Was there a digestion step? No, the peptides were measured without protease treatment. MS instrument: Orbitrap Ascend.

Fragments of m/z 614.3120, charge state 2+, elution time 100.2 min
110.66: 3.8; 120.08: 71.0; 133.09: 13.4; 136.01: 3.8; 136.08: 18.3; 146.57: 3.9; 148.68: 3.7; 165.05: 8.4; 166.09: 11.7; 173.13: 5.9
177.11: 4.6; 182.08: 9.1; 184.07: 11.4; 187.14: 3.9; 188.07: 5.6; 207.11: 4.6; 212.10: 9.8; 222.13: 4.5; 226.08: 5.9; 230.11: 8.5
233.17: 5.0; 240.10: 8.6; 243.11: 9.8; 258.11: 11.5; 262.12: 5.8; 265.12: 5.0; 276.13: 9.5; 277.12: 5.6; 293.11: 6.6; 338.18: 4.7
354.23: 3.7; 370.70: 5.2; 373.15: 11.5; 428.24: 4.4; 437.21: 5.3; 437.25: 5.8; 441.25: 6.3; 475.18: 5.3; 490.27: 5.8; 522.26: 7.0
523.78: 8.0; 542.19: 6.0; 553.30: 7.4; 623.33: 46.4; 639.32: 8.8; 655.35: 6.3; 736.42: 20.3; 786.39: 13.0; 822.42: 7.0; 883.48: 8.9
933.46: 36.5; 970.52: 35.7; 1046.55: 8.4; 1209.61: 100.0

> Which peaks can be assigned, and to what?
y1 182.08 | y2 338.18 | y3 437.25 | y4 623.33 | y5 736.42 | y6 883.48 | y7 970.52 | b2 258.11 | b8 1046.55 | b8^2 523.78 | b2-H2O 240.10 | b4-NH3 475.18 | a2 230.11 | imm(F) 120.08 | imm(Y) 136.08

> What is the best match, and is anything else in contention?
QESFIWVRY - very strong

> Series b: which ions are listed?
b2 and b8.

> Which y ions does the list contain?
y1, y2, y3, y4, y5, y6 and y7.